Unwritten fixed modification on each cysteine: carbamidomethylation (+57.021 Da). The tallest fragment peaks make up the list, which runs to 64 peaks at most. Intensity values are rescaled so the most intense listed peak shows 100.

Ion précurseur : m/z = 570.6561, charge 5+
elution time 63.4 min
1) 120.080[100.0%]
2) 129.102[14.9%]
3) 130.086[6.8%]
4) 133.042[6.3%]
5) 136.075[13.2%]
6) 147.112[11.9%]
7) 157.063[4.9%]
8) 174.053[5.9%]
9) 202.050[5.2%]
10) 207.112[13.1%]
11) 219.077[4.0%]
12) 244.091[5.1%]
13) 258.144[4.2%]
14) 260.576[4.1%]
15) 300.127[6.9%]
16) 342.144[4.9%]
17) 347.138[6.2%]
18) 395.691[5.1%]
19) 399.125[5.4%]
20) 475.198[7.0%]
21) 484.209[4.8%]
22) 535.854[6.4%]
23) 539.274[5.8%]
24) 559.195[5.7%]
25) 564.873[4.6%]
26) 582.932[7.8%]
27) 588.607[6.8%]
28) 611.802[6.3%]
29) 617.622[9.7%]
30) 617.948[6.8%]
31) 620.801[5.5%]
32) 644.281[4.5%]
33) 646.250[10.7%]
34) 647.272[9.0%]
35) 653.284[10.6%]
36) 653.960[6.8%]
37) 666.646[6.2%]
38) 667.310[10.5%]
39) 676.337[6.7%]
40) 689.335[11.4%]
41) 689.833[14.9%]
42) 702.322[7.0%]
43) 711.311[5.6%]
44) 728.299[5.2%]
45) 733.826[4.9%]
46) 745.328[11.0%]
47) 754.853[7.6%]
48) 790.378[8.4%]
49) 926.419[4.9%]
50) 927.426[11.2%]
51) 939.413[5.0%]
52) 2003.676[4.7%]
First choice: W(+31.99)QQGNVFSCSVM(+15.99)HEALHNHYTQK [probable, 90%]
Mass error: -0.2 ppm
Explained intensity: 63%
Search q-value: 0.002
Measured neutral mass: 2848.244 Da
Order taken from the database: W1-Q2, G4-N5, S8-M12, E14-L16, Y20-Q22
Fragment ions:
1) 120.080[100.0%] [Imm-F]
2) 129.102[14.9%] [y1-H2O]
3) 130.086[6.8%] [y1-NH3]
4) 133.042[6.3%] [Imm-C(cam)]
5) 136.075[13.2%] [Imm-Y]
6) 147.112[11.9%] [y1]
7) 157.063[4.9%] [unassigned]
8) 174.053[5.9%] [unassigned]
9) 202.050[5.2%] [unassigned]
10) 207.112[13.1%] [unassigned]
11) 219.077[4.0%] [unassigned]
12) 244.091[5.1%] [unassigned]
13) 258.144[4.2%] [y2-NH3]
14) 260.576[4.1%] [unassigned]
15) 300.127[6.9%] [internal QGN]
16) 342.144[4.9%] [unassigned]
17) 347.138[6.2%] [b2]
18) 395.691[5.1%] [y6²⁺]
19) 399.125[5.4%] [unassigned]
20) 475.198[7.0%] [b3]
21) 484.209[4.8%] [unassigned]
22) 535.854[6.4%] [unassigned]
23) 539.274[5.8%] [y4]
24) 559.195[5.7%] [unassigned]
25) 564.873[4.6%] [unassigned]
26) 582.932[7.8%] [unassigned]
27) 588.607[6.8%] [unassigned]
28) 611.802[6.3%] [y10-H2O²⁺]
29) 617.622[9.7%] [unassigned]
30) 617.948[6.8%] [unassigned]
31) 620.801[5.5%] [y10²⁺]
32) 644.281[4.5%] [unassigned]
33) 646.250[10.7%] [b5]
34) 647.272[9.0%] [unassigned]
35) 653.284[10.6%] [y16³⁺]
36) 653.960[6.8%] [unassigned]
37) 666.646[6.2%] [unassigned]
38) 667.310[10.5%] [unassigned]
39) 676.337[6.7%] [y5]
40) 689.335[11.4%] [y11²⁺]
41) 689.833[14.9%] [y11²⁺+i]
42) 702.322[7.0%] [y17³⁺]
43) 711.311[5.6%] [unassigned]
44) 728.299[5.2%] [b6-NH3]
45) 733.826[4.9%] [unassigned]
46) 745.328[11.0%] [b6]
47) 754.853[7.6%] [unassigned]
48) 790.378[8.4%] [y6]
49) 926.419[4.9%] [unassigned]
50) 927.426[11.2%] [y7]
51) 939.413[5.0%] [unassigned]
52) 2003.676[4.7%] [unassigned]

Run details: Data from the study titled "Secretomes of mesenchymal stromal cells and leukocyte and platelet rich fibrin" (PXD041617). The material is from Homo sapiens. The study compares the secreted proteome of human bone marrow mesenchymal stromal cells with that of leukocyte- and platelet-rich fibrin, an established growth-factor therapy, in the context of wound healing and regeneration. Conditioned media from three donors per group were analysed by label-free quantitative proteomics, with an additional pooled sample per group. Recorded for this sample: material: L-PRF conditioned medium; extract: conditioned medium, 3 kDa ultrafiltration. Digestion enzyme: trypsin. Recorded with HCD fragmentation (instrument: LTQ Orbitrap Elite).